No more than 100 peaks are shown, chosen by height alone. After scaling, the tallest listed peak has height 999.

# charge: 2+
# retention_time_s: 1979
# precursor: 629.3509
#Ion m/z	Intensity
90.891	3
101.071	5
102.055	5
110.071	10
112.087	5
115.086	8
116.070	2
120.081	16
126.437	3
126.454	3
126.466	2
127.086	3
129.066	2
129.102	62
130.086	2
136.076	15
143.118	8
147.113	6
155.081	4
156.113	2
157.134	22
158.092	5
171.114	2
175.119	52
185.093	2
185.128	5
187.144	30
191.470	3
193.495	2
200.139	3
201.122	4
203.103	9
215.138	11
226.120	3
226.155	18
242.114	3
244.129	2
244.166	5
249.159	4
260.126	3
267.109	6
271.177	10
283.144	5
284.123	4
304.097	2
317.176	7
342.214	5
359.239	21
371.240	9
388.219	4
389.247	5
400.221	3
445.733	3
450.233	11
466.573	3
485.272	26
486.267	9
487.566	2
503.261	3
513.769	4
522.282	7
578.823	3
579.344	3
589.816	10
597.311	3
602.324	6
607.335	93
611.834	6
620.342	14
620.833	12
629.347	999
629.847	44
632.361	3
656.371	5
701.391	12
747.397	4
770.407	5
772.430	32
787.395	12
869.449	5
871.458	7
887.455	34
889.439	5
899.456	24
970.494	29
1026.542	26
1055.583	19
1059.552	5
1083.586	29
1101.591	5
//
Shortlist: {"TLRDAVNEALR": "99%"}
PTMs: none | Chemical formula: C52H92N18O18 | Monoisotopic mass: 1256.6837 Da | Precursor mass error: +2.8 ppm | Share of listed intensity explained: 77% | Bond coverage: 10 of 10 | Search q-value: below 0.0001 | Species: Sordaria macrospora | Precursor neutral mass: 1256.687 Da
Identified fragments:
ion	m/z
precursor^2+	629.347
y1	175.119
precursor^2+ 13C	629.847
y8	887.455
y7	772.430
a2	187.144
b10	1083.586
b9	970.494
b8	899.456
internal AL-28	157.134
y3	359.239
a10	1055.583
precursor-18^2+	620.342
y6	701.391
precursor-17^2+	620.833
b2	215.138
b8^2+	450.233
y2-17	271.177
b3	371.240
b4	486.267
internal AV-28	143.118
a8	871.458
y9^2+	522.282
y5	602.324
internal AL	185.128
b6	656.371
y8-18	869.449
imm. R-17	112.087
imm. E	102.055
y3-17	342.214
y1-17	158.092
b7	770.407
y9-17^2+	513.769
y10^2+	578.823
internal AV	171.114

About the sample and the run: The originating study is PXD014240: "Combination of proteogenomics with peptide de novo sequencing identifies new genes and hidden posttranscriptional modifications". The sample analysed here came from Sordaria macrospora. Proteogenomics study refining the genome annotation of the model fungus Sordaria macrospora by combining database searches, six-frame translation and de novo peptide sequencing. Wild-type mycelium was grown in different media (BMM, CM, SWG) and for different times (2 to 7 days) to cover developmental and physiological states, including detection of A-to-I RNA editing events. The sample: strain: R19027 (wild type); genotype: wild type; genome: PRJNA391581; material: mycelium; time: 7 days; medium: BMM liquid medium; method: trypsin digestion, pH 8. The enzyme used for digestion was trypsin.